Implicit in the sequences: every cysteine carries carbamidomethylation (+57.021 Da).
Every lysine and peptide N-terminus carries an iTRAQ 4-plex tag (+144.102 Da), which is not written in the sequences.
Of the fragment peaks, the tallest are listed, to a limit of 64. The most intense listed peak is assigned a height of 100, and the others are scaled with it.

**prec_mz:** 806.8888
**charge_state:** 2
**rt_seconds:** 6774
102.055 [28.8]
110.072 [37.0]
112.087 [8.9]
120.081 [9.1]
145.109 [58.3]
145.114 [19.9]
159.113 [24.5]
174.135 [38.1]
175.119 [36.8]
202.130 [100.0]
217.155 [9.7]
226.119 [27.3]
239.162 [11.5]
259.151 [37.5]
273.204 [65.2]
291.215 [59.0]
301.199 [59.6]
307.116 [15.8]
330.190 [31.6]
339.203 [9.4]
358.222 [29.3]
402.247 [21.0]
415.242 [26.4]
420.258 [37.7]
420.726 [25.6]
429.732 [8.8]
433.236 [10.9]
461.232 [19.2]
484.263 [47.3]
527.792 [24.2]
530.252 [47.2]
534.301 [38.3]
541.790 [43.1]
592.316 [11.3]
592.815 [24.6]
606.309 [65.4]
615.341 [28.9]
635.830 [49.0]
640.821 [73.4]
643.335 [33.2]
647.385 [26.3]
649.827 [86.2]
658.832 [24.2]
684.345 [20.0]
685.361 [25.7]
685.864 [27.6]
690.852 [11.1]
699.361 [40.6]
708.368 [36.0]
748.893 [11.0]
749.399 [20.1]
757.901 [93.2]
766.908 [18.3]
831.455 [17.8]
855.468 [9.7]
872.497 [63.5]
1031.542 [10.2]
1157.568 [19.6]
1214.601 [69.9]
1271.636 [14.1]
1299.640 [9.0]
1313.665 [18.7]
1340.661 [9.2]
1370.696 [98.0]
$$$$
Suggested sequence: GVGGS(+79.97)AERLEESVV (secure, 99%)
PTMs: phosphorylation on S5; Chemical formula: C61[13C]3H110N18[15N]O27P; Precursor mass error: +0.2 ppm; Intensity explained: 47%; Bonds covered: 8 of 13; Source protein: Leucine-rich repeat and fibronectin type-III domain-containing protein 4 (Lrfn4, Q80XU8); Location: 623-636; Taxon: Mus musculus; Residues whose order the peaks leave open: A6-E7, R8-E10, E11-S12
Peak labels: Imm-E = 102.055; Imm-R-NH3 = 112.087; cleaved tag = 145.109; a1 = 174.135; b1 = 202.130; y2 = 217.155; a2 = 273.204; b2 = 301.199; b3 = 358.222; b4 = 415.242; b8-H3PO4(2+) = 420.726; y4 = 433.236; b5-H3PO4 = 484.263; b10-H3PO4(2+) = 541.790; b11-H3PO4(2+) = 606.309; b12-H3PO4(2+) = 649.827; b7-H3PO4 = 684.345; b13-H3PO4(2+) = 699.361; prec-H3PO4(2+) = 757.901; y7 = 831.455; y9 = 1031.542; y11-H3PO4 = 1157.568; y12-H3PO4 = 1214.601; y13-H3PO4 = 1313.665

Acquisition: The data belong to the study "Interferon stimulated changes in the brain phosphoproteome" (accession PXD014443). Derived from Mus musculus. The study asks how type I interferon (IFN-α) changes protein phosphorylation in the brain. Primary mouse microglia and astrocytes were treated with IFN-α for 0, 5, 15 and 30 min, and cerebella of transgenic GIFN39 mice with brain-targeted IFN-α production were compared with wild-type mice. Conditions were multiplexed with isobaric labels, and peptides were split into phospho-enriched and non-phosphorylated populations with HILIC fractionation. Conditions of this sample: material: primary astrocytes; extract: singly phosphorylated peptides; fraction: 2. The proteins underwent trypsin digestion. The instrument in this experiment was Q Exactive.